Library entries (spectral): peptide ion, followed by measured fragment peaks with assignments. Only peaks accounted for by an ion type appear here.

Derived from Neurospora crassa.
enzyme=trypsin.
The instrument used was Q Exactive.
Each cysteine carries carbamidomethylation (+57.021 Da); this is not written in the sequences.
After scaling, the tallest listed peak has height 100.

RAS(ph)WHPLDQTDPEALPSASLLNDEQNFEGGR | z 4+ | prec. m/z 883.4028
Peak: 101.071 / 16 Imm-Q
Peak: 102.055 / 13 Imm-E
Peak: 110.072 / 29 Imm-H
Peak: 112.088 / 14 Imm-R-NH3
Peak: 120.081 / 92 Imm-F
Peak: 157.098 / 18 PS-CO internal
Peak: 158.093 / 14 y1-NH3
Peak: 167.082 / 44 PS-H2O internal
Peak: 173.129 / 20 SL-CO internal
Peak: 175.119 / 46 y1
Peak: 183.149 / 23 PL-CO internal
Peak: 185.092 / 36 PS internal
Peak: 199.108 / 22 PE-CO internal
Peak: 201.124 / 19 SL internal
Peak: 211.144 / 18 PL internal
Peak: 227.103 / 54 PE internal
Peak: 228.149 / 19 b2
Peak: 232.141 / 12 y2
Peak: 238.119 / 43 PSA-H2O internal
Peak: 256.129 / 20 PSA internal
Peak: 289.162 / 81 y3
Peak: 297.165 / 21 b3-H3PO4
Peak: 298.140 / 100 PEA internal
Peak: 343.162 / 27 LND internal
Peak: 411.224 / 18 PEAL internal
Peak: 418.205 / 40 y4
Peak: 456.247 / 12 LLND internal
Peak: 483.249 / 16 b4-H3PO4
Peak: 565.274 / 28 y5
Peak: 620.307 / 38 b5-H3PO4
Peak: 645.306 / 52 b11-H3PO4^2+
Peak: 670.303 / 23 PLDQTD internal
Peak: 679.316 / 34 y6
Peak: 694.294 / 53 b11^2+
Peak: 718.282 / 42 b5
Peak: 758.352 / 30 b13-H3PO4^2+
Peak: 790.355 / 12 y7-NH3
Peak: 793.870 / 49 b14-H3PO4^2+
Peak: 842.859 / 40 b14^2+
Peak: 850.413 / 29 b15-H3PO4^2+
Peak: 899.398 / 28 b15^2+
Peak: 936.421 / 38 y8
Peak: 945.477 / 20 b8-H3PO4
Peak: 1051.447 / 32 y9
Peak: 1148.464 / 17 y10-NH3
Peak: 1165.490 / 51 y10
Peak: 1278.570 / 29 y11
Peak: 1289.595 / 29 b11-H3PO4
Peak: 1387.580 / 20 b11
Reliability: confident, 99%